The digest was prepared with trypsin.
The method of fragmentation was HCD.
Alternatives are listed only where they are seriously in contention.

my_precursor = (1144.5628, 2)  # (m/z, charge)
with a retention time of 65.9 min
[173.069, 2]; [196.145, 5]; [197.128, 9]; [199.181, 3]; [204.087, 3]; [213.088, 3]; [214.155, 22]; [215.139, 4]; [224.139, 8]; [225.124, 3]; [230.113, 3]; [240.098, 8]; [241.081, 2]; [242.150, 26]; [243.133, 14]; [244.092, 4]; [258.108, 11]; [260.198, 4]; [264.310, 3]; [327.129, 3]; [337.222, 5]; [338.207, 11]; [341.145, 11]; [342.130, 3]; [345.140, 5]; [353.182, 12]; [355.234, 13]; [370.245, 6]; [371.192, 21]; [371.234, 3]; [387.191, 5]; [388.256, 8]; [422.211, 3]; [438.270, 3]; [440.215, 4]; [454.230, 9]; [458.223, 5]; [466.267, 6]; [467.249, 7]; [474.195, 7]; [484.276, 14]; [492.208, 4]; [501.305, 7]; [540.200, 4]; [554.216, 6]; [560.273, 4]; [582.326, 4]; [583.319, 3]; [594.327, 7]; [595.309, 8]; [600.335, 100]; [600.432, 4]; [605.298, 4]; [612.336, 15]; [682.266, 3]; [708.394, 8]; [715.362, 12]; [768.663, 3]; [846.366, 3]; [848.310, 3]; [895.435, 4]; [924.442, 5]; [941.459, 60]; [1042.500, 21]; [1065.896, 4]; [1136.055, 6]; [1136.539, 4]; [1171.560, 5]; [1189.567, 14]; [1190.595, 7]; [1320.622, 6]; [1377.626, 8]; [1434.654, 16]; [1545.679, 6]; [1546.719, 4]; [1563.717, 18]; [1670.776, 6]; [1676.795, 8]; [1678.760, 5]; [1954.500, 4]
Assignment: QIIEQIEGGMFTPEDPDQLK (very strong, 99%)
Mods: none; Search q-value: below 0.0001
Matched peaks: y2 at 260.20, y3 at 388.26, y5 at 600.34, y6 at 715.36, y8 at 941.46, y9 at 1042.50, y10 at 1189.57, y11 at 1320.62, y12 at 1377.63, y13 at 1434.65, y14 at 1563.72, y15 at 1676.80, b2 at 242.15, b3 at 355.23, b4 at 484.28, b5 at 612.34, y3-H2O at 370.25, y3-NH3 at 371.23, y5-H2O at 582.33, y8-NH3 at 924.44, y10-H2O at 1171.56, y14-H2O at 1545.68, b2-H2O at 224.14, b2-NH3 at 225.12, b3-H2O at 337.22, b3-NH3 at 338.21, b4-H2O at 466.27, b4-NH3 at 467.25, b5-H2O at 594.33, b5-NH3 at 595.31, b6-NH3 at 708.39, b15-H2O at 1670.78, a2 at 214.16, precursor-NH3(2+) at 1136.06, int(DP) at 213.09, int(IE-CO) at 215.14, int(EQ-CO) at 230.11, int(EQ-H2O) at 240.10, int(IE) at 243.13, int(DQ) at 244.09, int(EQ) at 258.11, int(PDQ) at 341.15, int(PED) at 342.13, int(IEQ-H2O) at 353.18, int(IEQ) at 371.19, int(PDQL) at 454.23, int(PEDPDQ) at 682.27